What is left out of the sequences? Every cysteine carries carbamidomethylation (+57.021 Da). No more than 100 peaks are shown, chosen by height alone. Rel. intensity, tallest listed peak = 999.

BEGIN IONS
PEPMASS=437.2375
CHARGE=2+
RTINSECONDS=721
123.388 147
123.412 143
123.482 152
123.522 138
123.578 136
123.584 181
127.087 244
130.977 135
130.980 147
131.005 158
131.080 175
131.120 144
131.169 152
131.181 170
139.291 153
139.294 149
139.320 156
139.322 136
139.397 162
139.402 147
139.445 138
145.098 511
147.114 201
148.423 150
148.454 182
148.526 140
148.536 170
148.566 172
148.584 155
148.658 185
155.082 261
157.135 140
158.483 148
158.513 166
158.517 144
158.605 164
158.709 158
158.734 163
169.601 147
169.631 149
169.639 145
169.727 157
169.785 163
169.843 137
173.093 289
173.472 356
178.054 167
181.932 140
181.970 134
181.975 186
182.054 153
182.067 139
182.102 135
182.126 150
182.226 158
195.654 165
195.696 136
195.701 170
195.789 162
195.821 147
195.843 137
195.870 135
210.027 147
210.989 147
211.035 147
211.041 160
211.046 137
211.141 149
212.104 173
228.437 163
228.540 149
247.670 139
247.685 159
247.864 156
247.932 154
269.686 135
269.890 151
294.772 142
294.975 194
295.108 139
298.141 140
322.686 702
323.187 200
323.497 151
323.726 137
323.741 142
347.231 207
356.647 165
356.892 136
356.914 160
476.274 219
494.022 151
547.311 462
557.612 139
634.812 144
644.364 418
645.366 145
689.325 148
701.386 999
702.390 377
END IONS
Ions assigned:
y1: 147.11
y3: 347.23
y4: 476.27
y5: 547.31
y6: 644.36
y6(2+): 322.69
y7: 701.39
b2: 173.09
b2-H2O: 155.08
b3-H2O: 212.10
a2: 145.10
internal-PAE: 298.14
y6(2+) M+1: 323.19
y6 M+1: 645.37
y7 M+1: 702.39
Candidate peptides:
1) ATGPAETVK [high]
PTMs: none | Chemical formula: C37H64N10O14 | Monoisotopic mass: 872.4603 Da | Error: +0.1 ppm | Explained intensity: 29% | Organism: Kuenenia stuttgartiensis | Precursor neutral mass: 872.460 Da | Termini: one end was not made by the enzyme | Order taken from the database: A1-T2, T7-V8

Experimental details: Sample source (organism): Candidatus Kuenenia stuttgartensis. Sample conditions: run type: fraction series; strain: CSTR1; material: cell extract; extract: size exclusion fraction F17 (0.5 mL); fraction: F17. Digestion of the proteins employed trypsin. Fragment spectra were generated by HCD and measured on Orbitrap Fusion.